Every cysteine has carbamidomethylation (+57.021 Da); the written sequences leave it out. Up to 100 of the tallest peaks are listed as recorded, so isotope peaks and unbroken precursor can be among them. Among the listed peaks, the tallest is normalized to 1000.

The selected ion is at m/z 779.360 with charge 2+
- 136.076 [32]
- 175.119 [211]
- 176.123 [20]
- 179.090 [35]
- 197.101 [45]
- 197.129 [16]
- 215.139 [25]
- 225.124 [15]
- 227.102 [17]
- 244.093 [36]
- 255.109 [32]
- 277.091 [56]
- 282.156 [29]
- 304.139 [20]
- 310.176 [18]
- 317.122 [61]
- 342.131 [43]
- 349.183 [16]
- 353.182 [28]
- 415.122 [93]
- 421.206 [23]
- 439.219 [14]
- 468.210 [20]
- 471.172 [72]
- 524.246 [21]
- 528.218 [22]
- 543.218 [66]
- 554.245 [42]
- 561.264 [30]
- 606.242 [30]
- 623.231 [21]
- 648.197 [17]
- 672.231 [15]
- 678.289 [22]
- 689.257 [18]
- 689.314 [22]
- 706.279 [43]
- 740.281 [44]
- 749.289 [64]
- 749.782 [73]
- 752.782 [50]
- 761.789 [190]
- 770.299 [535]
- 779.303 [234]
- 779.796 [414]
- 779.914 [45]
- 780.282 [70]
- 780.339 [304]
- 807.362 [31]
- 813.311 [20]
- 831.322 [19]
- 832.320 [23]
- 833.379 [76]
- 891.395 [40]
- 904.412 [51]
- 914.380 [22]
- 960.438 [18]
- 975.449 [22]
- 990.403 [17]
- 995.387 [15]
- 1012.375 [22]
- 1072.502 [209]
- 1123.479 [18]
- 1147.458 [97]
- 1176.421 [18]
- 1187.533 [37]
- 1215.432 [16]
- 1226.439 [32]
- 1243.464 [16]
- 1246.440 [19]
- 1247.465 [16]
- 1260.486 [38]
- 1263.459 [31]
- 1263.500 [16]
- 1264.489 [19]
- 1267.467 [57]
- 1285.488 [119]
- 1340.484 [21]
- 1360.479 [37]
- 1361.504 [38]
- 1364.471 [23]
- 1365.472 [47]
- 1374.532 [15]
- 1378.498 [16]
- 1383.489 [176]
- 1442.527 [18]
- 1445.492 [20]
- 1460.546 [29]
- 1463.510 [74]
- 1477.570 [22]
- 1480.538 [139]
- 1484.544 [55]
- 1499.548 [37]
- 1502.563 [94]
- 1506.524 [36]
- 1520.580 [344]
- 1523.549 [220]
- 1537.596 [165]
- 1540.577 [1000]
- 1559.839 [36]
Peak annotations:
y1: 175.119
y3: 349.183
y5: 561.264
y9: 833.379
y10: 904.412
y11: 975.449
y12: 1072.502
y13: 1187.533
b2-18: 225.124
b3-18: 353.182
b4-18: 468.210
a2: 215.139
y1 isotope: 176.123
Interpretation: EIQDPAAGSGAPDSSR [high, 90%]
Mods: none
Calculated monoisotopic mass: 1556.7067 Da
Source protein: Peptidase (NVIE_027700, A0A060HUE1)
Stretches of unproven order: E1-Q3, G8-A11, P12-D13

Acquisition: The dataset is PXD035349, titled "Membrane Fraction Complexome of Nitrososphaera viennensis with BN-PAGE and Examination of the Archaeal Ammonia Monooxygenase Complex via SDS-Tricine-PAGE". Material from Nitrososphaera viennensis EN76 was analysed. Sample details: strain: EN76; material: membrane fraction; medium: freshwater medium with ammonium chloride and pyruvate; setting: continuous bioreactor culture; extract: n-dodecyl-beta-D-maltoside solubilised membrane proteins, gel bands. The digest was prepared with trypsin. The mass spectrometer was Q Exactive HF. Note that fragments of known charge are reported as if singly charged.